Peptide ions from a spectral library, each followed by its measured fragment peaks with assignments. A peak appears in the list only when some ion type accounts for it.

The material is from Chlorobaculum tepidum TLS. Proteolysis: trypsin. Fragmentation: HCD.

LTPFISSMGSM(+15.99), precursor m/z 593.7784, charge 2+
(187.144, 632) [a2]  (215.139, 324) [b2]  (235.075, 317) [y2-H2O]  (253.085, 1000) [y2]  (292.096, 537) [y3-H2O]
(310.107, 900) [y3]  (346.176, 159) [internal TPF]  (358.212, 636) [internal PFI]  (419.194, 157) [internal ISSM]  (423.136, 147) [y4-H2O]
(441.147, 381) [y4]  (445.245, 265) [internal PFIS]  (459.259, 191) [b4]  (528.178, 203) [y5]  (597.201, 289) [y6-H2O]
(615.209, 279) [y6]
Certainty: very strong, 99%

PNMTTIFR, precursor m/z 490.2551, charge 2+
(184.108, 169) [a2]  (185.092, 32) [internal TT-H2O]  (187.144, 34) [internal TI-CO]  (195.076, 53) [b2-NH3]  (203.102, 17) [internal TT]
(212.103, 578) [b2]  (215.139, 34) [internal TI]  (218.096, 38) [internal NM-CO]  (246.091, 42) [internal NM]  (305.161, 159) [y2-NH3]
(316.133, 55) [internal MTT-H2O]  (322.188, 133) [y2]  (326.117, 31) [b3-NH3]  (329.128, 20) [internal NMT-H2O]  (334.143, 25) [internal MTT]
(343.144, 59) [b3]  (347.139, 16) [internal NMT]  (418.245, 37) [y3-NH3]  (427.164, 17) [b4-NH3]  (435.272, 117) [y3]
(481.742, 21) [precursor-NH3++]  (518.308, 19) [y4-H2O]  (519.292, 26) [y4-NH3]  (536.320, 395) [y4]  (619.355, 39) [y5-H2O]
(620.342, 20) [y5-NH3]  (637.367, 510) [y5]  (750.397, 51) [y6-H2O]  (751.388, 22) [y6-NH3]  (768.407, 683) [y6]
(864.438, 55) [y7-H2O]  (865.424, 169) [y7-NH3]  (882.449, 1000) [y7]
Certainty: very strong, 99%